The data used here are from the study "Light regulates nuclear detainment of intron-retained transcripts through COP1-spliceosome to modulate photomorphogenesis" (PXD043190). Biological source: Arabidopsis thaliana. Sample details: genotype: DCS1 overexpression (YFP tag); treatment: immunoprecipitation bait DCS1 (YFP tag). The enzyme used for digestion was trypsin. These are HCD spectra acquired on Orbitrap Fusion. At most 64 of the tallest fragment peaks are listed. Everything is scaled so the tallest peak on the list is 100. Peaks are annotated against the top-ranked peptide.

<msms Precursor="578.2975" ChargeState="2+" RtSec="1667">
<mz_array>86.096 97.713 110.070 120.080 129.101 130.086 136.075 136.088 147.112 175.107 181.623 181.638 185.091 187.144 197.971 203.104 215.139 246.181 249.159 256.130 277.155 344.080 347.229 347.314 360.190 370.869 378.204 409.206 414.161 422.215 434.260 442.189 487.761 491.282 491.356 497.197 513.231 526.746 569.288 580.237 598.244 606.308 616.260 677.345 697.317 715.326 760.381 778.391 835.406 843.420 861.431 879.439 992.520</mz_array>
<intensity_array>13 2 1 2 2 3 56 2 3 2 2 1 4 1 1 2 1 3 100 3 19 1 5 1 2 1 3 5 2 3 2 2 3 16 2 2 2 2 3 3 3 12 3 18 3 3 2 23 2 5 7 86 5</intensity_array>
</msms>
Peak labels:
147.112  y1+
246.181  y2+
347.229  y3+
434.260  y4+
491.282  y5+
606.308  y6+
677.345  y7+
778.391  y8+
879.439  y9+
992.520  y10+
277.155  b2+
378.204  b3+
129.101  y1-H2O+
130.086  y1-NH3+
760.381  y8-H2O+
861.431  y9-H2O+
487.761  y10-H2O++
360.190  b3-H2O+
249.159  a2+
569.288  prec-H2O++
175.107  int(TT-CO)
185.091  int(TT-H2O)
187.144  int(IT-CO)
203.104  int(TT)
215.139  int(IT)
86.096  L/I immonium
136.075  Y immonium
Ranking:
1) YITTADGSTVK 99%
PTMs: none
Precursor mass error: -1.3 ppm
Cleavages seen: 10 of 10
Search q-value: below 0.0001
Order not shown by the fragments: none